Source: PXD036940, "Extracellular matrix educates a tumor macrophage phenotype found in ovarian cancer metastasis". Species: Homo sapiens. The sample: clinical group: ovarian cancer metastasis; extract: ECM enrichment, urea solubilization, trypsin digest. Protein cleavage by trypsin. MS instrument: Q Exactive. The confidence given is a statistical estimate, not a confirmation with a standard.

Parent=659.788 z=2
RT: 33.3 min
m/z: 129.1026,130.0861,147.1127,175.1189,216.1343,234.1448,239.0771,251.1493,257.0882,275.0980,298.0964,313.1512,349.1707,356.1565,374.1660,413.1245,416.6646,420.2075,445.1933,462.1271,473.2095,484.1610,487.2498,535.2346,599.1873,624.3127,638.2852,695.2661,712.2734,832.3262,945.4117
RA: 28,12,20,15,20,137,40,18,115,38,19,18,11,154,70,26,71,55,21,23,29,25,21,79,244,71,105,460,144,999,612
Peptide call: [Carbamyl]-GSSVIHC[Carbamidomethyl]DADSK
Conf.: 0.85
Mods: carbamylation on the N-terminus and carbamidomethylation on C7
Formula: C51H83N17O22S
Monoisotopic mass: 1317.5619 Da
Precursor neutral mass: 1317.561 Da
Explained peaks: y7 (832.3262), y8 (945.4117), y6 (695.2661), b4-H2O (356.1565), y2 (234.1448), b3-H2O (257.0882), y5 (535.2346), b6 (624.3127), y7++ (416.6646), b4 (374.1660), y4 (420.2075), b3 (275.0980), y8++ (473.2095), y1-H2O (129.1026), internal HC[Carbamidomethyl]D (413.1245), internal HC[Carbamidomethyl]DA (484.1610), internal C[Carbamidomethyl]DAD (462.1271), b5 (487.2498), y2-H2O (216.1343), y1 (147.1127), internal HC[Carbamidomethyl] (298.0964), internal IH (251.1493), y1-NH3 (130.0861), y3 (349.1707)